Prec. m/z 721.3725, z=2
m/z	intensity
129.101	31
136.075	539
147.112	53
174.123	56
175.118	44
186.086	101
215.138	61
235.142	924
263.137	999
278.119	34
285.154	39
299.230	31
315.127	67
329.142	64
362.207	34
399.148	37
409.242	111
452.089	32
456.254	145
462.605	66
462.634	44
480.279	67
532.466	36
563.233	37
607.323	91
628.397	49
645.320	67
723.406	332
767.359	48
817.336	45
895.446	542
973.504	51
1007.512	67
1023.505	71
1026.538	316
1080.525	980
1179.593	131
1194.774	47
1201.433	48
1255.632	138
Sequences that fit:
* VYVGQGDSGVSFVK - 50%
* VYVGQGDSGVAYVK - 35%
More than one sequence is compatible with the scan.
Neutral mass: 1440.730 Da
Explained peaks for the first candidate: 129.10 is y1-H2O, 136.08 is Imm-Y, 147.11 is y1, 186.09 is internal GQ, 235.14 is a2, 263.14 is b2, 285.15 is internal VGQ, 362.21 is b3, 480.28 is y4, 723.41 is y7, 895.45 is y9, 1023.51 is y10, 1080.53 is y11, 1179.59 is y12

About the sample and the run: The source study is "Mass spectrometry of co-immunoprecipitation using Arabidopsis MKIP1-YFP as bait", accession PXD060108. Organism(s): Arabidopsis thaliana. Proteins were subjected to digestion with trypsin. Measurements were performed with Q Exactive as the instrument. Note that fragments of known charge are reported as if singly charged.